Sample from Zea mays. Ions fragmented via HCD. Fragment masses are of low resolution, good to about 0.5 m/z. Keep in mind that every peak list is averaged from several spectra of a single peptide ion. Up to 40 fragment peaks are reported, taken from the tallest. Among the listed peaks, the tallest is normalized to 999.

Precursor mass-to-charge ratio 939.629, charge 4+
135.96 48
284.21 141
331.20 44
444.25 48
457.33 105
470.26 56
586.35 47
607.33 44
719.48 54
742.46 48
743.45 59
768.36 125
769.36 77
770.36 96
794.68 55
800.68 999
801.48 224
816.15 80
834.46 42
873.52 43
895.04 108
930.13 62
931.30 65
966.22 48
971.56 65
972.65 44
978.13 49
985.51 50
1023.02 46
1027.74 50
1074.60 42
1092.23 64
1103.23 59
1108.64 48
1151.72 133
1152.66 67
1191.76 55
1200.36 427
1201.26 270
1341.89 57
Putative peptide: YC[Carbamidomethyl]GILYSGC[Carbamidomethyl]PGEPPC[Carbamidomethyl]DALDAC[Carbamidomethyl]C[Carbamidomethyl]MHHDNC[Carbamidomethyl]VQAK (90%)
Share of listed intensity explained: 62%; Backbone bonds with an ion: 14 of 31; Residues the ladder does not order: Y1-L5, S7-C9, P10-E12, D16-A17, A20-M23, N27-K32
Interpreted peaks:
135.96 48 ?
284.21 141 ?
331.20 44 ?
444.25 48 ?
457.33 105 ?
470.26 56 ?
586.35 47 ?
607.33 44 b5
719.48 54 y6
742.46 48 a6
743.45 59 ?
768.36 125 y19^3
769.36 77 ?
770.36 96 b6
794.68 55 ?
800.68 999 y20^3
801.48 224 ?
816.15 80 y13^2
834.46 42 y7
873.52 43 y14^2
895.04 108 y23^3
930.13 62 y15^2
931.30 65 ?
966.22 48 ?
971.56 65 y8
972.65 44 y8 13C
978.13 49 ?
985.51 50 ?
1023.02 46 y17^2
1027.74 50 ?
1074.60 42 b9
1092.23 64 ?
1103.23 59 y18^2
1108.64 48 y9
1151.72 133 y19^2
1152.66 67 ?
1191.76 55 ?
1200.36 427 y20^2
1201.26 270 ?
1341.89 57 y23^2